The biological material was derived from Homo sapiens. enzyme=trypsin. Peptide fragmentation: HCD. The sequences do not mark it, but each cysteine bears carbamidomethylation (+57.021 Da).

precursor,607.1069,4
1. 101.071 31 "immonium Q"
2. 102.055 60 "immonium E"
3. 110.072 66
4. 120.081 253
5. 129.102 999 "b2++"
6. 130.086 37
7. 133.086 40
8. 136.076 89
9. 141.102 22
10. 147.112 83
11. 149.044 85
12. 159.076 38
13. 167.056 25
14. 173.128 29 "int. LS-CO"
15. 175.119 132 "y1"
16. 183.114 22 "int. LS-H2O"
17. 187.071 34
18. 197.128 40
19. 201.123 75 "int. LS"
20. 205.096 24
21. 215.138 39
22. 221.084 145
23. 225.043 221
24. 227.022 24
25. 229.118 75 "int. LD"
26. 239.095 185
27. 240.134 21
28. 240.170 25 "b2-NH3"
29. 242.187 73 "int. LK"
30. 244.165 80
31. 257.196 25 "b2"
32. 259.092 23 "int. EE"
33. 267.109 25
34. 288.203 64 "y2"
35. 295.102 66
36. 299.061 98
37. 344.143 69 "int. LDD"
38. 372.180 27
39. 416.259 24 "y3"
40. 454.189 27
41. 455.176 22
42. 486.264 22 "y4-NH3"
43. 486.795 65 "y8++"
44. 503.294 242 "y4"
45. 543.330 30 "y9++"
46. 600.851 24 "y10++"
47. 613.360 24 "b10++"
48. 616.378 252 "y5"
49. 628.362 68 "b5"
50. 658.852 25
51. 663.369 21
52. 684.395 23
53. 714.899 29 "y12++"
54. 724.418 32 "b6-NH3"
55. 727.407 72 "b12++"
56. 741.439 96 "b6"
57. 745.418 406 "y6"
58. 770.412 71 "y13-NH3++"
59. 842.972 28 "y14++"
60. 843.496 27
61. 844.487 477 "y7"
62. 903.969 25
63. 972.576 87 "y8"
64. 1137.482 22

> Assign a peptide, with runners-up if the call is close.
KKEELLKQLDDLKVELSQLR [99%]

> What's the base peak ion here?
Ion: b2++. m/z: 129.102. Corresponds to the first 2 residues (KK), charge 2+.